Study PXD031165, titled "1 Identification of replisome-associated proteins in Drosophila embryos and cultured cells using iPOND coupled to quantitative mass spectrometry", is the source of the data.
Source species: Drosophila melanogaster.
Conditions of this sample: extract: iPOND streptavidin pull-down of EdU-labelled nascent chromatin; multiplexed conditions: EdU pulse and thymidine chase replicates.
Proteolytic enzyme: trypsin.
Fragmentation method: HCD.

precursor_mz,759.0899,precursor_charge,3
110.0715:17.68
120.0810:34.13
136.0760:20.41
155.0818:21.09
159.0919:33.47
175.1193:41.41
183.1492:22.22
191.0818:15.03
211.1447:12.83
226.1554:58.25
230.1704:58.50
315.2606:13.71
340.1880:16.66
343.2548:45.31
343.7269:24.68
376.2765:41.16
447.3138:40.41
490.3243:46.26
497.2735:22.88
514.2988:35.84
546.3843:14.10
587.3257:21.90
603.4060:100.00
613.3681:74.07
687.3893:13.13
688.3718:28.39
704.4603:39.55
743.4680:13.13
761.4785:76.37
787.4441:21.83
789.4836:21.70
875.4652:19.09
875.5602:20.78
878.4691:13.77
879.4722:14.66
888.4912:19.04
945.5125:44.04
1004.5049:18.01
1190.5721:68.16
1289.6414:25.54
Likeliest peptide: [TMT6plex]-ELDTVTGPLETTWGVAK[TMT6plex], probability 98%
Elemental formula: C97[13C]8H169N21[15N]2O32
Share of listed intensity explained: 36%
Bonds covered: 10 of 16
Fragment assignments:
110.0715:17.68 = ?
120.0810:34.13 = ?
136.0760:20.41 = ?
155.0818:21.09 = ?
159.0919:33.47 = immonium W
175.1193:41.41 = ?
183.1492:22.22 = ?
191.0818:15.03 = ?
211.1447:12.83 = ?
226.1554:58.25 = ?
230.1704:58.50 = whole tag
315.2606:13.71 = ?
340.1880:16.66 = int(PLE)
343.2548:45.31 = ?
343.7269:24.68 = ?
376.2765:41.16 = y1
447.3138:40.41 = y2
490.3243:46.26 = ?
497.2735:22.88 = ?
514.2988:35.84 = ?
546.3843:14.10 = y3
587.3257:21.90 = b3
603.4060:100.00 = y4
613.3681:74.07 = ?
687.3893:13.13 = ?
688.3718:28.39 = b4
704.4603:39.55 = ?
743.4680:13.13 = ?
761.4785:76.37 = ?
787.4441:21.83 = b5
789.4836:21.70 = y5
875.4652:19.09 = ?
875.5602:20.78 = ?
878.4691:13.77 = ?
879.4722:14.66 = ?
888.4912:19.04 = b6
945.5125:44.04 = b7
1004.5049:18.01 = ?
1190.5721:68.16 = ?
1289.6414:25.54 = ?